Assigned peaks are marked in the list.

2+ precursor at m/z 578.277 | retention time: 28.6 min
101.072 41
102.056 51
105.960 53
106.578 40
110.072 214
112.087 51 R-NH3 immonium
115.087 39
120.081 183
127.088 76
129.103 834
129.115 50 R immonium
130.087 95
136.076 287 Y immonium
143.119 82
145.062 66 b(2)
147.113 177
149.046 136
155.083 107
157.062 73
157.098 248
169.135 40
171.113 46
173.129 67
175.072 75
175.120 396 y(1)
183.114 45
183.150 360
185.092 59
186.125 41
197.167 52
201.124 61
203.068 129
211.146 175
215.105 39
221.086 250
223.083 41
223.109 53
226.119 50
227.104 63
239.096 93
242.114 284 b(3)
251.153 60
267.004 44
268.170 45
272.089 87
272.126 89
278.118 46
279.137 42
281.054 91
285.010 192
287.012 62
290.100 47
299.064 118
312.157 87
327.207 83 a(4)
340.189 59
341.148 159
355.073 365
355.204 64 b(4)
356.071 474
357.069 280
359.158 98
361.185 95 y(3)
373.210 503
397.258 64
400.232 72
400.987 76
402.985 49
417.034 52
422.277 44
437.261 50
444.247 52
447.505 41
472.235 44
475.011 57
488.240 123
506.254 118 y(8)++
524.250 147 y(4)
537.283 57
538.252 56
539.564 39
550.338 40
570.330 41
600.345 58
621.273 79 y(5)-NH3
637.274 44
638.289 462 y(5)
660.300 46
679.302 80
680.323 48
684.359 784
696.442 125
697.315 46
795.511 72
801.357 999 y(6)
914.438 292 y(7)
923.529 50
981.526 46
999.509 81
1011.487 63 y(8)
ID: SGPLYNYADR - firm, 99%
Mods: none | Elemental formula: C51H74N14O17 | Theoretical neutral mass: 1154.5356 Da | Explained intensity: 27% | Cleavages seen: 7 of 9 | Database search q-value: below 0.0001 | Species: Saccharomyces cerevisiae | Order taken from the database: S1-G2, A8-D9

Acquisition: organism=Saccharomyces cerevisiae. The sample: material: mitochondria; genotype: fmp40 deletion; method: Orbitrap Exploris 480, DDA positive mode. The digesting enzyme was trypsin. Spectra were acquired by HCD fragmentation.